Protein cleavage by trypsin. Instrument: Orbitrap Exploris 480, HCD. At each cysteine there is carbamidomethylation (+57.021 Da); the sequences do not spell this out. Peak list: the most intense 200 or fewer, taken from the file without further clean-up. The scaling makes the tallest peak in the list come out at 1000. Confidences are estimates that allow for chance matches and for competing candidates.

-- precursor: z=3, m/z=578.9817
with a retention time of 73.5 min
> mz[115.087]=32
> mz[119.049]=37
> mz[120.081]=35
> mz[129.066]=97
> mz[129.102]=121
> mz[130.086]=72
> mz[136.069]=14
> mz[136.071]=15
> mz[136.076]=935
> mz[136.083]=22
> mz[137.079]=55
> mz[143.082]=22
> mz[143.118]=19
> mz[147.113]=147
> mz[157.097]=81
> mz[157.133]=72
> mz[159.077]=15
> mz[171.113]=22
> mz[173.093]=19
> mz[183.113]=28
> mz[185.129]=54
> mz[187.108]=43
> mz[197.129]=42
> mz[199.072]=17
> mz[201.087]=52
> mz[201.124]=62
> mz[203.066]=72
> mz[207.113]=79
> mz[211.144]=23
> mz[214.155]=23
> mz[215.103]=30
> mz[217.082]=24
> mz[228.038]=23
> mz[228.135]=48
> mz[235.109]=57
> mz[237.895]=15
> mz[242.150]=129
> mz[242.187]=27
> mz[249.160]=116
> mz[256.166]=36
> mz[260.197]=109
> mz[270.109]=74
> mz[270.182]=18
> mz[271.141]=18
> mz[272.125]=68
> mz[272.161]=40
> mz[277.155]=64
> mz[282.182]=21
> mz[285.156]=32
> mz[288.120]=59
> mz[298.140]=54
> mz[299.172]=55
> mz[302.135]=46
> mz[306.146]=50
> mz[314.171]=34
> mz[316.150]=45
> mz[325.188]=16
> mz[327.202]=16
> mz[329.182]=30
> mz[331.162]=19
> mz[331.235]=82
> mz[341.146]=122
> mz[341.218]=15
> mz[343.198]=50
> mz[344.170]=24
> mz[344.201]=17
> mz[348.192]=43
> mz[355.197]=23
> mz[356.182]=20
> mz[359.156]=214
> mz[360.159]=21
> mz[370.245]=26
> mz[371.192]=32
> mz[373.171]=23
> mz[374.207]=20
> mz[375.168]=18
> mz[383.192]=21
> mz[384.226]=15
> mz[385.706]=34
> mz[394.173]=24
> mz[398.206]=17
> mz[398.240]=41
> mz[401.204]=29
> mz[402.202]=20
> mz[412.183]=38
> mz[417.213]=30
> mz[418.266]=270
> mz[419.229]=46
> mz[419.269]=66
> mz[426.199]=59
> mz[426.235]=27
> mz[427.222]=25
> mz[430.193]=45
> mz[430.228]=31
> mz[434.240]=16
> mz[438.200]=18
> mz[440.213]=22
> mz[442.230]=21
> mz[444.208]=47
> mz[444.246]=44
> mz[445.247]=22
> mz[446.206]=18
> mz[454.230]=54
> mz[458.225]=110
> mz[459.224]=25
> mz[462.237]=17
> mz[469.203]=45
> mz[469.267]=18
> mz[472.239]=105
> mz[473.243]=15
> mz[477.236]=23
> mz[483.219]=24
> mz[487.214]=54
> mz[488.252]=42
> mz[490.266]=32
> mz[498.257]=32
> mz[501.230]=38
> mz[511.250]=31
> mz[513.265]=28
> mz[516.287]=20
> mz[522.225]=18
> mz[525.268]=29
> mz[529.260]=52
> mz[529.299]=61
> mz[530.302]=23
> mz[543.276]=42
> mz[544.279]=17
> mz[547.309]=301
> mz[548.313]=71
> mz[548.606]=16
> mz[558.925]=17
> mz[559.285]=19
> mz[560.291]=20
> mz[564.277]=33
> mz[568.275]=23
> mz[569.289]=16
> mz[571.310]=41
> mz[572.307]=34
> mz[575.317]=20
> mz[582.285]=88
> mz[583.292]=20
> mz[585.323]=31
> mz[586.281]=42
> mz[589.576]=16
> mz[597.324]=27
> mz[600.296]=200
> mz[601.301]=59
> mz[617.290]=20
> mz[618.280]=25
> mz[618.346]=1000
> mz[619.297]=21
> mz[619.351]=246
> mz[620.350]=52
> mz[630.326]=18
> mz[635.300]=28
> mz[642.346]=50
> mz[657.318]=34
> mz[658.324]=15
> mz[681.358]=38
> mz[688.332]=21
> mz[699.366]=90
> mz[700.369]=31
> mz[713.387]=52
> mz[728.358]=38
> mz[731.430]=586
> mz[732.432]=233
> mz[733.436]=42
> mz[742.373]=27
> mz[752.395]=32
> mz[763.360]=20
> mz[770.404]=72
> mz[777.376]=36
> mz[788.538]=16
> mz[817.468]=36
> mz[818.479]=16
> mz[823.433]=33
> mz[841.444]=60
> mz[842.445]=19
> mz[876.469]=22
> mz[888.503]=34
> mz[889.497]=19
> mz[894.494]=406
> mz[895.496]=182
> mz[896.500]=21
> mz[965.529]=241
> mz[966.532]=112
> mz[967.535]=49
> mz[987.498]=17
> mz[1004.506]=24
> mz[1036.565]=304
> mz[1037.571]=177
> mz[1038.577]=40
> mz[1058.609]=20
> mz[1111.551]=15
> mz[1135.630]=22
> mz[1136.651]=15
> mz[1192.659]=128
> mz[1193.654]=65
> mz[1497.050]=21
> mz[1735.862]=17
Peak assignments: 147.11 (y1 +K); 260.20 (y2 +L); 331.24 (y3 +A); 418.27 (y4 +S); 547.31 (y5 +E); 618.35 (y6 +A); 731.43 (y7 +L); 894.49 (y8 +Y); 965.53 (y9 +A); 1036.57 (y10 +A); 1135.63 (y11 +V); 1192.66 (y12 +G); 129.07 (b2 +GA); 242.15 (b3 +I); 329.18 (b4 +S); 444.21 (b5 +D); 543.28 (b6 +V); 600.30 (b7 +G); 699.37 (b8 +V); 770.40 (b9 +A); 841.44 (b10 +A); 1004.51 (b11 +Y); 129.10 (y1-18); 130.09 (y1-17); 242.19 (y2-18); 201.12 (y4-17^2+); 529.30 (y5-18); 426.20 (b5-18); 525.27 (b6-18); 582.29 (b7-18); 681.36 (b8-18); 752.40 (b9-18); 823.43 (b10-18); 214.16 (a3); 572.31 (a7); 115.09 (internal AA-28); 143.08 (internal AA); 143.12 (internal VA-28); 157.10 (internal VG); 157.13 (internal AI-28); 159.08 (internal SA); 171.11 (internal VA); 173.09 (internal AE-28); 185.13 (internal AI); 187.11 (internal DV-28); 199.07 (internal ES-18); 201.09 (internal AE); 203.07 (internal SD); 207.11 (internal AY-28); 215.10 (internal DV); 217.08 (internal ES); 228.14 (internal GVA); 235.11 (internal AY); 249.16 (internal YL-28); 256.17 (internal VGV); 270.11 (internal AES-18); 272.13 (internal DVG); 272.16 (internal AIS); 277.16 (internal YL); 288.12 (internal AES); 298.14 (internal ISD-18); 299.17 (internal GVAA); 302.14 (internal SDV); 306.15 (internal AAY); 314.17 (internal LAE); 316.15 (internal ISD); 327.20 (internal VGVA); 348.19 (internal AYL); 359.16 (internal SDVG); 371.19 (internal DVGV); 401.20 (internal LAES); 419.23 (internal AAYL); 477.24 (internal YLAE); 136.08 (immonium Y); 137.08 (immonium Y isotope); 360.16 (internal SDVG isotope); 419.27 (y4 isotope); 530.30 (y5-18 isotope); 544.28 (b6 isotope); 548.31 (y5 isotope); 583.29 (b7-18 isotope); 601.30 (b7 isotope); 619.35 (y6 isotope); 620.35 (y6 2nd isotope); 700.37 (b8 isotope); 732.43 (y7 isotope); 733.44 (y7 2nd isotope); 842.45 (b10 isotope); 895.50 (y8 isotope); 896.50 (y8 2nd isotope); 966.53 (y9 isotope); 967.54 (y9 2nd isotope); 1037.57 (y10 isotope); 1038.58 (y10 2nd isotope); 1193.65 (y12 isotope)
Matches:
* GAISDVGVAAYLAESALK	very high, 99%
Chemical formula: C77H127N19O26
Error: +1.9 ppm
Intensity explained: 76%
Bond coverage: 16 of 17
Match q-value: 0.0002
Observed mass: 1733.923 Da